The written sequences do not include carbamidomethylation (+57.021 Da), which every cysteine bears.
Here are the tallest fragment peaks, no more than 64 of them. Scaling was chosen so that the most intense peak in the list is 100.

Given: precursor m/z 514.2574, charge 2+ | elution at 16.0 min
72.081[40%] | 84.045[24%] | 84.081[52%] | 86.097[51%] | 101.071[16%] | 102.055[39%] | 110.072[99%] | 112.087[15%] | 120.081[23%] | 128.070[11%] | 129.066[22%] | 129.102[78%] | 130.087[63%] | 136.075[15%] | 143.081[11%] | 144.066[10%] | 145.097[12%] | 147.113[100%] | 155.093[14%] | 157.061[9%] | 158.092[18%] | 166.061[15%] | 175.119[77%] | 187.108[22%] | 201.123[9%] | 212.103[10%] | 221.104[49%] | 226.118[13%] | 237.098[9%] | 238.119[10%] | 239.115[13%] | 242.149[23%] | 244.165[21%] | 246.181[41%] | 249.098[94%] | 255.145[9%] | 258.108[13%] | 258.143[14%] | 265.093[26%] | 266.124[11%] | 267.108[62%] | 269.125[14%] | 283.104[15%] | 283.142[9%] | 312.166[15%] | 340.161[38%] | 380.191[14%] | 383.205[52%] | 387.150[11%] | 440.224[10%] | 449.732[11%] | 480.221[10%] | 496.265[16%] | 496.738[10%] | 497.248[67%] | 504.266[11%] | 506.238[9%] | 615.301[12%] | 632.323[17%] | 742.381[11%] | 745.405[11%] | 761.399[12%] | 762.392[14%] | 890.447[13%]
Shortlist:
* EH[Oxidation]IQEEVK | 70%
* other | 30%
Observed mass: 1026.500 Da
Assigned peaks: y1 at 147.11 | y2 at 246.18 | y4 at 504.27 | y5 at 632.32 | y6 at 745.41 | y7²⁺ at 449.73 | b2 at 283.10 | y1-H2O at 129.10 | y1-NH3 at 130.09 | y5-NH3 at 615.30 | b2-H2O at 265.09 | b4-H2O at 506.24 | a1 at 102.06 | internal-QEE at 387.15 | imm V at 72.08 | imm E-H2O at 84.05 | imm K-NH3 at 84.08 | imm L/I at 86.10 | imm Q at 101.07 | imm H at 110.07

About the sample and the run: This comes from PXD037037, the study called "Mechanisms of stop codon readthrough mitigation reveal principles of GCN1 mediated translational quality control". The study covers Caenorhabditis elegans and Homo sapiens. Digestion: trypsin. The measurements used Q Exactive HF as the mass spectrometer and HCD for fragmentation.